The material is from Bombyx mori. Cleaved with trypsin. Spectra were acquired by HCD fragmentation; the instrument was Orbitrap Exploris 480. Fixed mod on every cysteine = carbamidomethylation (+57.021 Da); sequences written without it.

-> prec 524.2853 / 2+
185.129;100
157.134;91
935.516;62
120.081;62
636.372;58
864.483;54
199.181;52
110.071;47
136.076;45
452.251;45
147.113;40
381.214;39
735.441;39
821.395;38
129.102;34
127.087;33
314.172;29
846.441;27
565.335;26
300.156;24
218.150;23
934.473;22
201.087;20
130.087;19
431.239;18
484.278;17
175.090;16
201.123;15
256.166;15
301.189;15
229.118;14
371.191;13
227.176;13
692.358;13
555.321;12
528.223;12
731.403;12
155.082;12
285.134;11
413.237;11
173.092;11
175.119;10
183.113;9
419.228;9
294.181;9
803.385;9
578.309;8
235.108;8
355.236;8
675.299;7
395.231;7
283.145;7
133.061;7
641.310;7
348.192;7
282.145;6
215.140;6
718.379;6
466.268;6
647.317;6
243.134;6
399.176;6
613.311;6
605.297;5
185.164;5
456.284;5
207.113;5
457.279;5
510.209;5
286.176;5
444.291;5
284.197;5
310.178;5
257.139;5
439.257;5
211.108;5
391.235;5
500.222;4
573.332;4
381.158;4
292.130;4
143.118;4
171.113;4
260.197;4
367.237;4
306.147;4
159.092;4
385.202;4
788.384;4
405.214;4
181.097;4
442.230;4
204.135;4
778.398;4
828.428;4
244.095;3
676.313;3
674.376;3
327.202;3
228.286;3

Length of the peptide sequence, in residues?
A total of 8 residues.

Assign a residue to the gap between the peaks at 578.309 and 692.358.
Gap of 114.049 observed, consistent with residue mass 114.043 for asparagine (N).

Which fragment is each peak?
immonium F	120.081
a2	199.181
immonium H	110.071
b4-H2O	452.251
y1	147.113
y6	821.395
y1-H2O	129.102
y7	934.473
y1-NH3	130.087
y3	431.239
b2	227.176
y5	692.358
int(ENFH)	528.223
y2	294.181
y6-H2O	803.385
y4	578.309
int(NFH)	399.176
b7-H2O 2+	442.230

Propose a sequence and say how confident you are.
ILENFHFK
Match confidence: near certain
Likely also present: IAEVALAYAK/2 at m/z 524.81, with b2 185.129, y2 218.150, b3 314.172, y3 381.214, b4 413.237, b5 484.278, y5 565.335, y6 636.372, y7 735.441, y8 864.483, y9 935.516